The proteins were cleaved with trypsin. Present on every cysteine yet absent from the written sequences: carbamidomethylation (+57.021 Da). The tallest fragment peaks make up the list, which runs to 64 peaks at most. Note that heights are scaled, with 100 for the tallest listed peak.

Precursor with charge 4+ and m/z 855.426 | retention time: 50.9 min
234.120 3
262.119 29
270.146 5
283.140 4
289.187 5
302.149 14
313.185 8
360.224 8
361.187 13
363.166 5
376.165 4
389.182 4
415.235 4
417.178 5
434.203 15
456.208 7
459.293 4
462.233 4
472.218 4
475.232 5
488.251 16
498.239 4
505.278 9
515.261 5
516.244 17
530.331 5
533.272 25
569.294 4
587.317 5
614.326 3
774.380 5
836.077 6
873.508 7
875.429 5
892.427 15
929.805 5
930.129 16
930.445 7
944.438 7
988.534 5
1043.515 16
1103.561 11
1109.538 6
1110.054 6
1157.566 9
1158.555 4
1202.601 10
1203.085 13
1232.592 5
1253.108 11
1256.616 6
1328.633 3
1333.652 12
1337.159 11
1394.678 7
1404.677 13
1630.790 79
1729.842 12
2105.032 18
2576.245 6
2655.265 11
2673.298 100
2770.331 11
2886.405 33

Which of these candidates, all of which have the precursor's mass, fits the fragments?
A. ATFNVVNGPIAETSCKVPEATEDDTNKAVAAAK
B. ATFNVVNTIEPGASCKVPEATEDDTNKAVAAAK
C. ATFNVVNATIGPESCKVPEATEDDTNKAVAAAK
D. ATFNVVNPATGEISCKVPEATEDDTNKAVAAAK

D
Matched b and y ions: 21 for A, 21 for B, 21 for C and 25 for D.

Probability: 0.99
Peak labels:
289.19	y3 +AAK
360.22	y4 +A
459.29	y5 +V
530.33	y6 +A
873.51	y9 +TNK
988.53	y10 +D
1103.56	y11 +D
1232.59	y12 +E
1333.65	y13 +T
1404.68	y14 +A
1630.79	y16 +PE
1729.84	y17 +V
2105.03	y20 +SCK
1109.54	y21++ +I
1202.60	y23++ +GE
1253.11	y24++ +T
2576.25	y25 +A
2673.30	y26 +P
1337.16	y26++
929.81	y27+++ +N
2886.41	y28 +V
434.20	b4
533.27	b5 +V
1043.52	b20++
1158.56	b22++ +TE
2655.27	y26-H2O
1328.63	y26-NH3++
2770.33	y27-NH3
302.15	b3-H2O
417.18	b4-NH3
515.26	b5-H2O
516.24	b5-NH3
614.33	b6-H2O
505.28	a5
262.12	internal FN
270.15	internal PAT
283.14	internal NPA
313.19	internal NVV
361.19	internal FNV
363.17	internal TFN
376.17	internal SCK
456.21	internal PATGE
462.23	internal TFNV
475.23	internal SCKV
569.29	internal PATGEI